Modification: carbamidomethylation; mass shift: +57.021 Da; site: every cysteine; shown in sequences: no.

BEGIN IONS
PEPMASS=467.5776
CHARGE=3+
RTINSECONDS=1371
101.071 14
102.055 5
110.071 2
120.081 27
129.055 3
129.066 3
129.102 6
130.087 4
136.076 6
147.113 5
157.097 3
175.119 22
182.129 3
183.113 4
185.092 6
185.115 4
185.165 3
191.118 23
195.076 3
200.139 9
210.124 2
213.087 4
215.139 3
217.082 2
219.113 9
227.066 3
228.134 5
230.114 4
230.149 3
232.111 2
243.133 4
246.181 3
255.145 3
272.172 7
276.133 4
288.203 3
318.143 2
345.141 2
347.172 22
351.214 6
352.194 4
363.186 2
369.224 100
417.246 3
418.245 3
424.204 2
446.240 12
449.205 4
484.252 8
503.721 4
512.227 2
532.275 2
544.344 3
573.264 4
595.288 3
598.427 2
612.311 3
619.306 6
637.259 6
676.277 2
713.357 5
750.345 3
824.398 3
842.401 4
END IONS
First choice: AFQVIETQDPPR
Estimated confidence: high
PTMs: none | Chemical formula: C62H97N17O20 | Mass error: +1.0 ppm | Cleavages seen: 10 of 11 | From protein: Indian hedgehog protein (IHH, Q14623) | Residues: 256-267 | Organism: Homo sapiens | Observed mass: 1399.711 Da
Annotation: 369.22 -> y3 | 120.08 -> imm F | 191.12 -> a2 | 347.17 -> b3 | 175.12 -> y1 | 101.07 -> imm Q | 446.24 -> b4 | 200.14 -> internal QV-CO | 219.11 -> b2 | 484.25 -> y4 | 272.17 -> y2 | 185.09 -> internal DP-CO | 351.21 -> y3-H2O | 228.13 -> internal QV | 102.06 -> imm E | 713.36 -> y6 | 185.12 -> y3^2 | 352.19 -> y3-NH3 | 276.13 -> internal FQ | 842.40 -> y7 | 213.09 -> internal DP | 230.11 -> internal TQ | 243.13 -> internal IE | 612.31 -> y5 | 418.25 -> a4 | 595.29 -> y5-NH3 | 215.14 -> internal IE-CO | 255.15 -> y2-NH3 | 345.14 -> internal TQD

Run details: The analysed material came from Homo sapiens. Experimental condition: material: high density lipoprotein (HDL) particles; clinical group: chronic heart failure, NYHA class IIIb; fraction: SCX salt step 10 mM; method: 2D SCX/RP LC-MS/MS, Q Exactive. Digestion of the proteins employed trypsin. The spectra were recorded with HCD fragmentation.